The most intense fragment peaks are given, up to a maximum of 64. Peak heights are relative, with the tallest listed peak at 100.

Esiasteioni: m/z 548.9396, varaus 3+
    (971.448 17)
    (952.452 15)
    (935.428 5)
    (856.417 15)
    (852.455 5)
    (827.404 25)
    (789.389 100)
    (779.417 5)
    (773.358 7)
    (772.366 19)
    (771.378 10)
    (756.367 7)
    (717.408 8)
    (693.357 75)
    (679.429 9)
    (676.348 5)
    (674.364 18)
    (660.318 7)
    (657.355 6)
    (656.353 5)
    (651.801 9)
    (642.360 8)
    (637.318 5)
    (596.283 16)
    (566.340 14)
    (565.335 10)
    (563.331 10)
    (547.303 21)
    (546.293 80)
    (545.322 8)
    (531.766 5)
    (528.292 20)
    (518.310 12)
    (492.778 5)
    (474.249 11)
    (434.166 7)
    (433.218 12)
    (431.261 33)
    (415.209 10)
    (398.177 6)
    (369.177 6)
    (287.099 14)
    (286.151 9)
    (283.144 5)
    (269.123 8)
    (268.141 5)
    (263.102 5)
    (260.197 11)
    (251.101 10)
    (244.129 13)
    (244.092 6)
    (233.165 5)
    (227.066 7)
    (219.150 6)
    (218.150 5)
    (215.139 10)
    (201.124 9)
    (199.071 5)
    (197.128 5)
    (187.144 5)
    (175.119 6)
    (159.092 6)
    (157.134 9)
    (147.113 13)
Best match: ERFLQDYFDGNLK
Confidence: 99%
Close rivals: nothing close
PTMs: none; Elemental formula: C75H109N19O23; Share of listed intensity explained: 52%; Bonds covered: 8 of 12; Observed mass: 1643.797 Da
Peak labels: y1+ (147.11) | y2+ (260.20) | y4+ (431.26) | y6+ (693.36) | y7+ (856.42) | y8+ (971.45) | b2+ (286.15) | b3+ (433.22) | b5+ (674.36) | b6+ (789.39) | b7+ (952.45) | b2-H2O+ (268.14) | b2-NH3+ (269.12) | b3-H2O+ (415.21) | b4-H2O+ (528.29) | b5-H2O+ (656.35) | b6-H2O+ (771.38) | b6-NH3+ (772.37) | b7-NH3+ (935.43) | int QD (244.09) | int FD (263.10) | int DGN (287.10) | int FDGN (434.17) | int RFLQ (545.32)

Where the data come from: Species: Homo sapiens. Experimental condition: strain: NB4; material: cells; medium: RPMI-1640; method: label-free nanoLC-MS/MS, Q Exactive, Top10 HCD. Method used for fragmentation: HCD.